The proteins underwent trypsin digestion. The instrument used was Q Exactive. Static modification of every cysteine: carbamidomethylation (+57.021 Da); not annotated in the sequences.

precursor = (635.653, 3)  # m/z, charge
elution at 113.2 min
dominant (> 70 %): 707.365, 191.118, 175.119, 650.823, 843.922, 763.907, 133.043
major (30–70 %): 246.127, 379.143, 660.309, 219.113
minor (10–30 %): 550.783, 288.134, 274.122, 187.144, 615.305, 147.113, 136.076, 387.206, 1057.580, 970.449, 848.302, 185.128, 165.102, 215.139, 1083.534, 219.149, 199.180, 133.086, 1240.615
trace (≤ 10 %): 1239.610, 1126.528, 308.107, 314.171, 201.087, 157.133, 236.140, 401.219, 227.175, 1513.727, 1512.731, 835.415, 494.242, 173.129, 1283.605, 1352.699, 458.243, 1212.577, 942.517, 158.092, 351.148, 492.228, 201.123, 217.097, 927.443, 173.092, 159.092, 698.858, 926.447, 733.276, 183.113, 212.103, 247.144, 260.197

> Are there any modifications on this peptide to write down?
Nope.

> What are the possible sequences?
AFCLLAELGNRPSWDR (99%)

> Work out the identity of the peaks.
175.119 -> y1+; 660.309 -> y5+; 494.242 -> y8++; 550.783 -> y9++; 615.305 -> y10++; 650.823 -> y11++; 707.365 -> y12++; 763.907 -> y13++; 843.922 -> y14++; 219.113 -> b2+; 379.143 -> b3+; 492.228 -> b4+; 158.092 -> y1-NH3+; 970.449 -> y8-NH3+; 1083.534 -> y9-NH3+; 1212.577 -> y10-NH3+; 1283.605 -> y11-NH3+; 698.858 -> y12-NH3++; 835.415 -> y14-NH3++; 191.118 -> a2+; 351.148 -> a3+; 157.133 -> LA-CO internal; 173.092 -> AE-CO internal; 185.128 -> LA internal; 199.180 -> LL-CO internal; 201.087 -> AE internal; 227.175 -> LL internal; 246.127 -> CL-CO internal; 274.122 -> CL internal; 308.107 -> FC internal; 314.171 -> LAE internal; 387.206 -> CLL internal; 458.243 -> CLLA internal; 133.043 -> imm(C(cam)); 159.092 -> imm(W)

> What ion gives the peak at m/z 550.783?
Ion y9++ is the peak at m/z 550.783: the last 9 residues (LGNRPSWDR), charge 2+.

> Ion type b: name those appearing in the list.
b2, b3 and b4.

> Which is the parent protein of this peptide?
Acyl-coenzyme A thioesterase 11 (acot11a, A0A8C4D5Q0), residues 428 to 443.

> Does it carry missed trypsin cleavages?
None present.